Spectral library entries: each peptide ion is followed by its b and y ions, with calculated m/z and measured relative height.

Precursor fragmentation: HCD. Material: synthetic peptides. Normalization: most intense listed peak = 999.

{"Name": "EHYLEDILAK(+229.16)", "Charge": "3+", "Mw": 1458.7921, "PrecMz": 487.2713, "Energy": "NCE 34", "productMz": [267.11,376.28,430.17,447.31,543.26,560.40,672.30,787.33,900.41], "relInt": [150,430,190,999,60,220,40,410,140], "label": ["b2","y1","b3","y2","b4","y3","b5","b6","b7"]}

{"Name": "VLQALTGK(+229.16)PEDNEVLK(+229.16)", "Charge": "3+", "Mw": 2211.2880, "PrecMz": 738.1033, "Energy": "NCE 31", "productMz": [213.16,341.22,376.28,412.26,489.36,520.84,525.34,586.82,588.43,626.39,765.45,793.96,831.51,844.49,862.48,901.03,936.55,1000.58,1172.64], "relInt": [176,294,588,206,382,59,59,118,176,29,176,676,176,999,147,617,617,176,735], "label": ["b2","b3","y1","b4","y2","b8(2+)","b5","y8(2+)","y3","b6","y9(2+)","y10(2+)","y5","y11(2+)","b14(2+)","y12(2+)","y13(2+)","y14(2+)","y8"]}

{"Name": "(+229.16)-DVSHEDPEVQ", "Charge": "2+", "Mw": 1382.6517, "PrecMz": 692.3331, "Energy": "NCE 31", "productMz": [147.08,246.14,345.20,399.20,444.27,456.72,472.24,505.24,531.30,569.76,587.27,619.30,668.36,797.40,912.43,1138.52,1237.59], "relInt": [110,160,30,70,40,709,220,120,50,999,20,290,60,80,270,30,10], "label": ["y1","y2","b1","b5(2+)","b2","b6(2+)","y4","b7(2+)","b3","b8(2+)","y5","b9(2+)","b4","b5","b6","b8","b9"]}

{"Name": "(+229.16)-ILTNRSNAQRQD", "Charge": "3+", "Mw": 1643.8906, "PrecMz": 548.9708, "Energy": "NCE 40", "productMz": [134.04,262.10,343.25,414.27,418.20,456.34,457.78,487.74,514.81,544.76,546.26,550.32,557.39,595.29,614.35,617.30,651.83,671.43,692.40,731.34,818.38], "relInt": [220,190,959,460,240,999,80,120,639,90,290,609,559,120,879,569,400,370,130,450,759], "label": ["y1","y2","b1","b5(2+)","y3","b2","b6(2+)","y8(2+)","b7(2+)","y9(2+)","y4","b8(2+)","b3","y10(2+)","b9(2+)","y5","y11(2+)","b4","b10(2+)","y6","y7"]}